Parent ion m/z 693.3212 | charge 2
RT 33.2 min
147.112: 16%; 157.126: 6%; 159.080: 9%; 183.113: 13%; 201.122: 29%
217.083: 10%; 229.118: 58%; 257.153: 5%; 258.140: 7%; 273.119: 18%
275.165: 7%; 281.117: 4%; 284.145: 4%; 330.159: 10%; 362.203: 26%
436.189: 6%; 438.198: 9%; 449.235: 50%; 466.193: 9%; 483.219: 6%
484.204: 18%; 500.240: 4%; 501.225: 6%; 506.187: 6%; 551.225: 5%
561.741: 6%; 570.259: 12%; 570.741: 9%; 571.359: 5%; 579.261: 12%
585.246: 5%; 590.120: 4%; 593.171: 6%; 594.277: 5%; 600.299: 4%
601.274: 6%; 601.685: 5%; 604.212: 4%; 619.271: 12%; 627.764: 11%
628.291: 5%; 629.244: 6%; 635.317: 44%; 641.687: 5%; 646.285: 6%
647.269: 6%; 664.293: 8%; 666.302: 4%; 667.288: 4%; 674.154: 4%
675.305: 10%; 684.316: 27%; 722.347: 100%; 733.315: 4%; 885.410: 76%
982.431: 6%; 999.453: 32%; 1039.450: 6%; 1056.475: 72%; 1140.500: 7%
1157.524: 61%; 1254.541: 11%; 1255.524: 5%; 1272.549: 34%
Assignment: LDTGNYSWSSQK - 0.99
From protein: 40S ribosomal protein S8 (RPS8, A0A125YN52)
Residues: 60-71
Organism: Toxoplasma gondii
Assignments: {"147.112": "y_1", "201.122": "a_2", "217.083": "int. DT", "229.118": "b_2", "273.119": "int. TGN", "362.203": "y_3", "449.235": "y_4", "483.219": "b_5-H2O", "484.204": "b_5-NH3", "551.225": "int. NYSW", "570.259": "y_10-H2O++", "579.261": "y_10++", "635.317": "y_5", "646.285": "b_6-H2O", "647.269": "b_6-NH3", "664.293": "b_6", "684.316": "prec-H2O++", "722.347": "y_6", "733.315": "b_7-H2O", "885.410": "y_7", "982.431": "y_8-NH3", "999.453": "y_8", "1039.450": "y_9-NH3", "1056.475": "y_9", "1140.500": "y_10-NH3", "1157.524": "y_10", "1254.541": "y_11-H2O", "1255.524": "y_11-NH3", "1272.549": "y_11"}

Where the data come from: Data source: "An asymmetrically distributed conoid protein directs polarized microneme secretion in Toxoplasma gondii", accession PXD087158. The material is from Toxoplasma gondii ME49. The sample: extract: streptavidin enrichment of biotinylated proteins, in-gel tryptic digest. Protein digestion was performed with trypsin.